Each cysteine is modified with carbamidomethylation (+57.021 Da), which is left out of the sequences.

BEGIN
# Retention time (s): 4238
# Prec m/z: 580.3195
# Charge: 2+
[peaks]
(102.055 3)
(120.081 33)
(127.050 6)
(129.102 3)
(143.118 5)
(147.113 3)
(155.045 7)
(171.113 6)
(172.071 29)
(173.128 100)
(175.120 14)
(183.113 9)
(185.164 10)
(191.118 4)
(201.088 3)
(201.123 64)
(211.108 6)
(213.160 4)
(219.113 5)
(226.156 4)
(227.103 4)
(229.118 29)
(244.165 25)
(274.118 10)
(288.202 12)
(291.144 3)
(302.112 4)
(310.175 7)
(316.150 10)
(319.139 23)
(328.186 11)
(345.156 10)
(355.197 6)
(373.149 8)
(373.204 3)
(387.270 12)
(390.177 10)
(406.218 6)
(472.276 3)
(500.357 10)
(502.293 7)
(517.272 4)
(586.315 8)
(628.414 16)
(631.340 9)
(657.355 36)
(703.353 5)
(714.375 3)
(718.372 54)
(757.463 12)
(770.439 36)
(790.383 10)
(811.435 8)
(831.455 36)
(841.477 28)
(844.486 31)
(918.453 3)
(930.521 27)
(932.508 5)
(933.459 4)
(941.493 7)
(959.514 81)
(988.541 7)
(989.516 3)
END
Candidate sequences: {"SLDSEQIVIR": "99%"}
Elemental formula: C49H86N14O18 | Intensity explained: 40% | Cleavages seen: 8 of 9 | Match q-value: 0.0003 | Observed mass: 1158.624 Da
Assignments:
  173.13 a2
  959.51 y8
  201.12 b2
  844.49 y7
  628.41 y5
  175.12 y1
  288.20 y2
  387.27 y3
  757.46 y6
  316.15 b3
  500.36 y4
  183.11 b2-H2O
  941.49 y8-H2O
  102.06 Imm-E
Probably mixed in: GNFAIANVEPK [z=2] - y1 147.11, b2 172.07, y2 244.17, b3 319.14, y3 373.20, b4 390.18, y4 472.28, y5 586.32, y6 657.36, y7 770.44, y8 841.48, y9 988.54

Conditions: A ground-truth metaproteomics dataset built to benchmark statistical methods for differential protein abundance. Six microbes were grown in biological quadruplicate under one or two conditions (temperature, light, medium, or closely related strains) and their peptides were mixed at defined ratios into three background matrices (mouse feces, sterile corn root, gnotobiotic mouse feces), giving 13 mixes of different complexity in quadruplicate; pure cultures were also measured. Proteins were digested with trypsin. Instrument = Orbitrap Exploris 480; fragmentation = HCD.